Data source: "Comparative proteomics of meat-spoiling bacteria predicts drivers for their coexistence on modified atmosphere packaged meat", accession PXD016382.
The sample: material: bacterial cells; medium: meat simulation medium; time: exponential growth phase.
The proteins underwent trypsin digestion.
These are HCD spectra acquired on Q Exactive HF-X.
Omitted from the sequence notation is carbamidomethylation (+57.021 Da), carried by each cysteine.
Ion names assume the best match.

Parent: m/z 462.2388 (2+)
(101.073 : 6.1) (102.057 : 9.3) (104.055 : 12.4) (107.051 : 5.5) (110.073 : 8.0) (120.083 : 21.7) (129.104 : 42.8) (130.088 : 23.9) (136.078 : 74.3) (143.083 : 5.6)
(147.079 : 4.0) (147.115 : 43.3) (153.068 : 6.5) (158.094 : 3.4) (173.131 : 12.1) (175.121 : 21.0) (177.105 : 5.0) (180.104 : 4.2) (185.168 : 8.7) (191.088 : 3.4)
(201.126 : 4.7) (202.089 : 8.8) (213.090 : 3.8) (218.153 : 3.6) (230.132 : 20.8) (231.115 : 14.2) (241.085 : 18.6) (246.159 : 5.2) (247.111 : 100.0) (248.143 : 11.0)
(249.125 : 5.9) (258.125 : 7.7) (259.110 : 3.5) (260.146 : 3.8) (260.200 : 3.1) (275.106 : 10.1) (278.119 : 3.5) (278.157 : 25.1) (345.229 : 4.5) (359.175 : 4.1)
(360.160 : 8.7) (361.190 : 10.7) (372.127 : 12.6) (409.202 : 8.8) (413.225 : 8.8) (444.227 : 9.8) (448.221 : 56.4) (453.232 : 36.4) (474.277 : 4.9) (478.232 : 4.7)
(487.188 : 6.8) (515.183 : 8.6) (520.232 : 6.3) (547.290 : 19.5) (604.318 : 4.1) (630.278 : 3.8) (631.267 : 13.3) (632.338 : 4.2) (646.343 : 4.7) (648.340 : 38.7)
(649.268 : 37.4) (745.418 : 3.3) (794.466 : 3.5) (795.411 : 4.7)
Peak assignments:
448.221 → y4
648.340 → y6
453.232 → precursor-H2O²⁺
120.083 → immonium F
175.121 → y1
547.290 → y5
248.143 → a2
361.190 → y3
102.057 → immonium E
360.160 → b3-NH3
258.125 → b2-H2O
101.073 → a1
795.411 → y7
359.175 → b3-H2O
259.110 → b2-NH3
158.094 → y1-NH3
Candidate: QFTVSGER
Probability correct: 99%
Modified residues: none
Chemical formula: C39H62N12O14
Theoretical neutral mass: 922.4508 Da
Precursor error: +13.2 ppm
Share of listed intensity explained: 29%
Backbone bonds with an ion: 6 of 7
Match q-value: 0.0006
Taxon: Carnobacterium maltaromaticum